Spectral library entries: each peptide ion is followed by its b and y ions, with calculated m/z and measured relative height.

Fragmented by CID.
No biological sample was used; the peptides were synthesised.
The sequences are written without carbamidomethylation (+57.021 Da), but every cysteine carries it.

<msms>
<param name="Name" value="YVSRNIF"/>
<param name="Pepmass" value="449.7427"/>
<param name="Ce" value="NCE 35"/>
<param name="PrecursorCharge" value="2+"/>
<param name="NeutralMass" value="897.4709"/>
<MZ>166.086 263.139 279.170 350.171 367.203 368.211 393.213 506.272 549.314 620.315 636.346 733.399 735.415</MZ>
<intensity>19.0 30.0 2.0 2.0 13.0 6.0 1.0 3.0 2.0 4.0 100.0 43.0 4.0</intensity>
<ann>"y1" "b2" "y2" "b3" "b6^2" "y6^2" "y3" "b4" "y4" "b5" "y5" "b6" "y6"</ann>
</msms>

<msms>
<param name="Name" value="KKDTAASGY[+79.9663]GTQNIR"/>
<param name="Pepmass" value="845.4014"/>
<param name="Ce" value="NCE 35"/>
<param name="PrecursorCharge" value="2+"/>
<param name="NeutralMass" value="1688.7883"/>
<MZ>544.309 615.346 688.374 702.378 781.354 988.425 1075.457 1146.494 1217.531 1318.579 1433.606</MZ>
<intensity>1.0 3.0 1.0 1.0 100.0 3.0 5.0 2.0 2.0 4.0 3.0</intensity>
<ann>"b5" "b6" "y6" "b7" "y14^2" "y8" "y9" "y10" "y11" "y12" "y13"</ann>
</msms>